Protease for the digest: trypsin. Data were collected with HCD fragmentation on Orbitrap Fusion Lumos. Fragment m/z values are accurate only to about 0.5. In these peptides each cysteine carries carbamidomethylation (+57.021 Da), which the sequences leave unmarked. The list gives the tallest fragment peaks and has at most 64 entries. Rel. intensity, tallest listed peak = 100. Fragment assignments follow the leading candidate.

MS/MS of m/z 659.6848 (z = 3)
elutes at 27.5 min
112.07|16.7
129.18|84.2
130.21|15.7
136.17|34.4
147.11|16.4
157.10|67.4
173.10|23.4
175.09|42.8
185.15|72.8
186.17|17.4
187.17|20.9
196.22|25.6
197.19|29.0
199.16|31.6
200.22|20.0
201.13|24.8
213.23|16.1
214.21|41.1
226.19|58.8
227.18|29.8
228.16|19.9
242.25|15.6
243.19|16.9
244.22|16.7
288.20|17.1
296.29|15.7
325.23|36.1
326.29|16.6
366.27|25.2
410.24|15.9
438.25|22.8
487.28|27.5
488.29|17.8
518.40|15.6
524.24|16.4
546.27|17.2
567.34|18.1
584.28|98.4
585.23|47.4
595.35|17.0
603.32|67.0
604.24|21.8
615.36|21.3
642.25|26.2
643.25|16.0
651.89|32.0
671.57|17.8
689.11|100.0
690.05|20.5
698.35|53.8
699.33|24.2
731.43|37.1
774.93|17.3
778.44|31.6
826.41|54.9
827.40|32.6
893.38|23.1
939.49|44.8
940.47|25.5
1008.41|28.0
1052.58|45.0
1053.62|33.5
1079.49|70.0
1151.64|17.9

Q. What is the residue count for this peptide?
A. 18 amino acid residues.

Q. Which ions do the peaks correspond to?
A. 157.10 a2+ or y1-H2O+ | 175.09 y1+ | 185.15 b2+ | 487.28 y4+ | 584.28 y5+ | 585.23 y5+ M+1 | 689.11 y12++ | 698.35 y6+ | 699.33 y6+ M+1 | 774.93 y14++ | 826.41 y7+ | 827.40 y7+ M+1 | 939.49 y8+ | 940.47 y8+ M+1 | 1052.58 y9+ | 1053.62 y9+ M+1 | 1151.64 y10+ or b11+

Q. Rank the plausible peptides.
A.
* IAEDGDPQVLIKNPPSQR 99%

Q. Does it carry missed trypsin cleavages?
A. 1 (after K12).

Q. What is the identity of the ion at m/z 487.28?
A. That's y4+ at m/z 487.28, in other words the last 4 residues (PSQR), charge 1+.